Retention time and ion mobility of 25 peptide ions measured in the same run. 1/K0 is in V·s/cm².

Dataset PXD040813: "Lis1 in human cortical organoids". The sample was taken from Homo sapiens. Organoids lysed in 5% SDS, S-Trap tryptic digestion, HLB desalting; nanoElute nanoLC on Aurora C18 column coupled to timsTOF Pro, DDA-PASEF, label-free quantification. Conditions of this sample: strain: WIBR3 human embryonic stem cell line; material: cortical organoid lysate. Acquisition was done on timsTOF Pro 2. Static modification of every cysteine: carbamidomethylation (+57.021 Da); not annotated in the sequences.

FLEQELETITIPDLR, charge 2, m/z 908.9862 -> 1/K0 1.075, RT 82.0 min
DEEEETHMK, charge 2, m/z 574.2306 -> 1/K0 0.827, RT 2.0 min
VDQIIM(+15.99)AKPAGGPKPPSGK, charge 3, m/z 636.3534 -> 1/K0 0.878, RT 22.0 min
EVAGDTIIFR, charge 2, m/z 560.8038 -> 1/K0 0.835, RT 46.2 min
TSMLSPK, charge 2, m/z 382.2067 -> 1/K0 0.733, RT 11.6 min
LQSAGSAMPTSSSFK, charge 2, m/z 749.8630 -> 1/K0 0.953, RT 31.6 min
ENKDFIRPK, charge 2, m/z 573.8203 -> 1/K0 0.854, RT 7.5 min
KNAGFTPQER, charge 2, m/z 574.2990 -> 1/K0 0.844, RT 7.0 min
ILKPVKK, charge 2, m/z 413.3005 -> 1/K0 0.735, RT 2.1 min
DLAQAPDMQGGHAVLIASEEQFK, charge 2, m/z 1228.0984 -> 1/K0 1.244, RT 57.8 min
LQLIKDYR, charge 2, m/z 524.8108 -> 1/K0 0.880, RT 28.5 min
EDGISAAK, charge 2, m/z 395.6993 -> 1/K0 0.727, RT 4.5 min
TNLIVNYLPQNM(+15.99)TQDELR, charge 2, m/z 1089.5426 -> 1/K0 1.156, RT 60.6 min
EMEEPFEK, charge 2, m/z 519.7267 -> 1/K0 0.814, RT 25.8 min
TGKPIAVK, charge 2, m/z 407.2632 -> 1/K0 0.811, RT 4.0 min
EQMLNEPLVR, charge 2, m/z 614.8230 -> 1/K0 0.899, RT 40.3 min
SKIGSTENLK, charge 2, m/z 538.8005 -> 1/K0 0.837, RT 7.2 min
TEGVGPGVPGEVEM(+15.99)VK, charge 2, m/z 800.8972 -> 1/K0 1.002, RT 38.6 min
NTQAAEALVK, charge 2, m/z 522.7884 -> 1/K0 0.829, RT 17.5 min
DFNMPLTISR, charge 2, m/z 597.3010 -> 1/K0 0.852, RT 58.9 min
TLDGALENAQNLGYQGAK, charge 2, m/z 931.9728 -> 1/K0 1.076, RT 48.9 min
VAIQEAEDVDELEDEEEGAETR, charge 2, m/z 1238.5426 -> 1/K0 1.206, RT 54.2 min
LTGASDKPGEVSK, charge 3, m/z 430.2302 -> 1/K0 0.747, RT 7.7 min
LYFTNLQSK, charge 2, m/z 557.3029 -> 1/K0 0.849, RT 39.9 min
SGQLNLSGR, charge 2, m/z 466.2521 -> 1/K0 0.769, RT 14.5 min